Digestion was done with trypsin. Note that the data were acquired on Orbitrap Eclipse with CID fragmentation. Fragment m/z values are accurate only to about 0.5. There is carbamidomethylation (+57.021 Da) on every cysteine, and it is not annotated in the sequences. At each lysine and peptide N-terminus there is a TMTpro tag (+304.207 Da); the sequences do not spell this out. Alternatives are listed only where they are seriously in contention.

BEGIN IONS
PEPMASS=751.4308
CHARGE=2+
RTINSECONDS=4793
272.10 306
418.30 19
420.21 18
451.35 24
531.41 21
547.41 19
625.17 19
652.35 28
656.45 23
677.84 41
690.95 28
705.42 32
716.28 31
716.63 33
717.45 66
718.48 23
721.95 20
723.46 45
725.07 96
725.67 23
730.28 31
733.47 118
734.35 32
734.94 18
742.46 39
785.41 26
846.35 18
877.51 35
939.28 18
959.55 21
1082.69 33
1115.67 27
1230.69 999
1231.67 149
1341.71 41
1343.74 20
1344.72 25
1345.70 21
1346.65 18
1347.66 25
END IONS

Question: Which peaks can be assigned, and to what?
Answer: {"y2": 272.10, "b1": 418.30, "b2": 531.41, "y6": 656.45, "b4": 717.45, "b4 iso1": 718.48, "prec-H2O²⁺": 742.46, "y7": 785.41, "b6": 959.55, "b8": 1115.67, "b9": 1230.69, "b9 iso1": 1231.67}

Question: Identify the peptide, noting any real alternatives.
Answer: LLADELGVDPR
Probability correct: 99%

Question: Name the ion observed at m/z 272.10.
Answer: What appears at m/z 272.10 is y2, namely the last 2 residues (PR), charge 1+.

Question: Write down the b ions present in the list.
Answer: b1, b2, b4, b6, b8 and b9.

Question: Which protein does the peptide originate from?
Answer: Tetratricopeptide repeat protein (J4032_33620, A0ABY3WUH3), residues 270 to 280; number of other genes with the same peptide: 1.